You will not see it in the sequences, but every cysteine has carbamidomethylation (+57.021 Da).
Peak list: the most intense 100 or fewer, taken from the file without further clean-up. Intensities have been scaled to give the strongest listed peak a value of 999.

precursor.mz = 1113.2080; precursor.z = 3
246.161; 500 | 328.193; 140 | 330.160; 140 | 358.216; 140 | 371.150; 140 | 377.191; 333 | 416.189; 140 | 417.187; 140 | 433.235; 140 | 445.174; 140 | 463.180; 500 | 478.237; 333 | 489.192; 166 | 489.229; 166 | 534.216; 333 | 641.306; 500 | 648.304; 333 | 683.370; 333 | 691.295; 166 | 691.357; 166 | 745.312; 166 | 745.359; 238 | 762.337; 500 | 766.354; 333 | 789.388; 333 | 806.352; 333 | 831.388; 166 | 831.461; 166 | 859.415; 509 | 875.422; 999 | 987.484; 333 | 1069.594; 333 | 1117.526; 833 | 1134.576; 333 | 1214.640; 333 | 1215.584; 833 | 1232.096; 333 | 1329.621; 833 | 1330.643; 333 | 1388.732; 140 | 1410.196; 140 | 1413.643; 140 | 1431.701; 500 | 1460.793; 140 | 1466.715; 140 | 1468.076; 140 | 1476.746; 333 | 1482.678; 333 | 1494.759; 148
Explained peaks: y3 +MAR at 377.191; y4 +T at 478.237; y5 +Y at 641.306; y7 +AF at 859.415; y8 +Q at 987.484; y10 +VE at 1215.584; y11 +N at 1329.621; y22^2+ at 1232.096; b4 at 463.180; b5 +A at 534.216; b7 +LD at 762.337; b8 +I at 875.422; y12-NH3 at 1413.643; b4-H2O at 445.174
Proposed peptide: EFADALDIPFLETSALSSTNVEQAFYTMAR (confidence 90%)
Mods: none
Intensity explained: 43%
Backbone bonds with an ion: 11 of 29
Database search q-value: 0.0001
Precursor neutral mass: 3336.602 Da
Order not shown by the fragments: E1-D4, L6-D7, P9-T19, V21-E22, A24-F25, M28-R30

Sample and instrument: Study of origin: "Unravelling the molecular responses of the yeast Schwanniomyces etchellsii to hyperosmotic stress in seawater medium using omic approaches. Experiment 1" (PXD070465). Conditions of this sample: organism: Schwanniomyces etchellsii; strain: CECT 11406; material: yeast cells. The protease here was trypsin. Analysis was carried out on TripleTOF 6600+.